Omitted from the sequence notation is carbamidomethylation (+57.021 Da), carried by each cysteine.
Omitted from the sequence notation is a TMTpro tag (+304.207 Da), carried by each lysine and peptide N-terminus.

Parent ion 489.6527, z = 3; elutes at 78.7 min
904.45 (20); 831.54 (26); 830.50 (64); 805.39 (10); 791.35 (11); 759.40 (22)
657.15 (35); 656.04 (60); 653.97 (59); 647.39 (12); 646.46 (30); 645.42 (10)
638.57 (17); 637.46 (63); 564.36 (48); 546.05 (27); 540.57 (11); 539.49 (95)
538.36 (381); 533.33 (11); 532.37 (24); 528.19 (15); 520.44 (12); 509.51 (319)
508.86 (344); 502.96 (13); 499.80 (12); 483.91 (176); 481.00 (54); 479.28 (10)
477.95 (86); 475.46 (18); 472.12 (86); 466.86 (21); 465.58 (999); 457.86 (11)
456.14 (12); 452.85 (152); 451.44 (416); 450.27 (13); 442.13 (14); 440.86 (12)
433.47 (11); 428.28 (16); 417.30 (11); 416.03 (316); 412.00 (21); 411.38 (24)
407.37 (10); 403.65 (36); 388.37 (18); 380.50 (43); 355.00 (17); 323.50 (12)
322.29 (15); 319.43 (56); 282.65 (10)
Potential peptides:
* ELVLAVSK - 0.99
Modified residues: only the fixed ones
Chemical formula: C55[13C]14H121N11[15N]4O18
Calculated mass: 1465.9365 Da
Precursor mass error: -0.2 ppm
Intensity explained: 69%
Source protein: Apoptosis-stimulating of p53 protein 2 (TP53BP2, Q13625)
Protein's organism: Homo sapiens
Order not shown by the fragments: E1-V3
Fragment ions:
y3^2+ 319.43
b4^2+ 380.50
y5^2+ 411.38
b5^2+ 416.03
y1 451.44
b6^2+ 465.58
p-H2O^3+ 483.91
b7^2+ 508.86
y2 538.36
y2 isotope 539.49
y3 637.46
y3 isotope 638.57
b3 646.46
b3 isotope 647.39
b4 759.40
b5 830.50
b5 isotope 831.54

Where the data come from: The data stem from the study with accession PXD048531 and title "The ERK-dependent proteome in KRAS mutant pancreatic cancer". Derived from Homo sapiens. Sample conditions: material: cultured cells; health: pancreatic ductal adenocarcinoma (KRAS mutant); extract: total peptides (global proteome); multiplexed conditions: SCH772984 1 uM vs vehicle (DMSO), 1 h and 24 h; fraction: 16. Protease used: trypsin. Tandem mass spectra were obtained on Orbitrap Fusion Lumos by means of CID fragmentation. MS2 resolution: low (0.5 m/z tolerance).